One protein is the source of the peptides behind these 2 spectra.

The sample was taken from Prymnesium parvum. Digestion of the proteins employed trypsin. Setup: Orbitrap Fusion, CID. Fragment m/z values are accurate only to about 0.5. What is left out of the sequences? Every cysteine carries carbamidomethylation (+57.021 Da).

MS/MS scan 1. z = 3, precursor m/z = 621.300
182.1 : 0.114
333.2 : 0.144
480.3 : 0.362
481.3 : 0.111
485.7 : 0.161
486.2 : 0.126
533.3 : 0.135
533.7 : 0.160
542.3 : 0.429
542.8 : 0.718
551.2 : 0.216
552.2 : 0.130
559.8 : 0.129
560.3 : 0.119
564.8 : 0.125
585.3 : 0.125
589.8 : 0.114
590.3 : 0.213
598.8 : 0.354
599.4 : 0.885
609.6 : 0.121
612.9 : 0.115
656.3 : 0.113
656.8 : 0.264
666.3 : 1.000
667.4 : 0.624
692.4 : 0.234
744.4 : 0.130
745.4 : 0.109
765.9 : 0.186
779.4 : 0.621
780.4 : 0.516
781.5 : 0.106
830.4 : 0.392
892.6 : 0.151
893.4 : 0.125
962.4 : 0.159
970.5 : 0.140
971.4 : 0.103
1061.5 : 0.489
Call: FHEATTGPEILDAFEGK (secure, 99%)
Interpreted peaks:
182.1 : 0.114 (none)
333.2 : 0.144 (y3+)
480.3 : 0.362 (y4+)
481.3 : 0.111 (y4+ M+1)
485.7 : 0.161 (b9++)
486.2 : 0.126 (none)
533.3 : 0.135 (y5-H2O+ or b10-H2O++)
533.7 : 0.160 (none)
542.3 : 0.429 (b10++)
542.8 : 0.718 (none)
551.2 : 0.216 (y5+)
552.2 : 0.130 (none)
559.8 : 0.129 (y10++)
560.3 : 0.119 (none)
564.8 : 0.125 (none)
585.3 : 0.125 (none)
589.8 : 0.114 (b11-H2O++)
590.3 : 0.213 (none)
598.8 : 0.354 (b11++)
599.4 : 0.885 (none)
609.6 : 0.121 (none)
612.9 : 0.115 (none)
656.3 : 0.113 (b12++)
656.8 : 0.264 (none)
666.3 : 1.000 (y6+)
667.4 : 0.624 (none)
692.4 : 0.234 (none)
744.4 : 0.130 (b7+)
745.4 : 0.109 (none)
765.9 : 0.186 (none)
779.4 : 0.621 (y7+)
780.4 : 0.516 (none)
781.5 : 0.106 (none)
830.4 : 0.392 (none)
892.6 : 0.151 (y8+)
893.4 : 0.125 (none)
962.4 : 0.159 (none)
970.5 : 0.140 (b9+)
971.4 : 0.103 (b9+ M+1)
1061.5 : 0.489 (none)

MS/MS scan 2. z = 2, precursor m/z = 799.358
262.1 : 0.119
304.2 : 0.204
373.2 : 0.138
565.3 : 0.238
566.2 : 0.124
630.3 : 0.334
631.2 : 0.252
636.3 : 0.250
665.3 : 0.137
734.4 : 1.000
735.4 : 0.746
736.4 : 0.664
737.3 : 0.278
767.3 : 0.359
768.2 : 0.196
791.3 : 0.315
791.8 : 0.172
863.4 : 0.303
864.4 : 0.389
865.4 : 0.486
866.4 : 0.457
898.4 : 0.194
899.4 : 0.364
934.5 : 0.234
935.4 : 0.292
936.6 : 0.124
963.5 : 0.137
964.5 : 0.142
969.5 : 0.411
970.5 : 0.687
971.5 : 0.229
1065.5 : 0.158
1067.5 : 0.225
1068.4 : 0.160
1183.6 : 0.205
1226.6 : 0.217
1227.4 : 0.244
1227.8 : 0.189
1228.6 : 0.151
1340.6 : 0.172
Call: CVICMAEPFSVER (secure, 99%)
Interpreted peaks:
262.1 : 0.119 (none)
304.2 : 0.204 (y2+)
373.2 : 0.138 (b3+)
565.3 : 0.238 (none)
566.2 : 0.124 (none)
630.3 : 0.334 (none)
631.2 : 0.252 (none)
636.3 : 0.250 (a5+)
665.3 : 0.137 (none)
734.4 : 1.000 (y6+)
735.4 : 0.746 (none)
736.4 : 0.664 (none)
737.3 : 0.278 (none)
767.3 : 0.359 (none)
768.2 : 0.196 (none)
791.3 : 0.315 (prec-NH3++)
791.8 : 0.172 (none)
863.4 : 0.303 (y7+)
864.4 : 0.389 (b7+)
865.4 : 0.486 (none)
866.4 : 0.457 (none)
898.4 : 0.194 (none)
899.4 : 0.364 (none)
934.5 : 0.234 (y8+)
935.4 : 0.292 (none)
936.6 : 0.124 (none)
963.5 : 0.137 (none)
964.5 : 0.142 (none)
969.5 : 0.411 (none)
970.5 : 0.687 (none)
971.5 : 0.229 (none)
1065.5 : 0.158 (y9+)
1067.5 : 0.225 (none)
1068.4 : 0.160 (none)
1183.6 : 0.205 (none)
1226.6 : 0.217 (none)
1227.4 : 0.244 (none)
1227.8 : 0.189 (none)
1228.6 : 0.151 (none)
1340.6 : 0.172 (none)

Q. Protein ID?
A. Tryptophan synthase beta chain-like PALP domain-containing protein (AB1Y20_009742, A0AB34K5D7).

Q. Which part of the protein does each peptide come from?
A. CVICMAEPFSVER (124-136), FHEATTGPEILDAFEGK (186-202).

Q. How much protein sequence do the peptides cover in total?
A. A total of 30 of 390 residues (8%).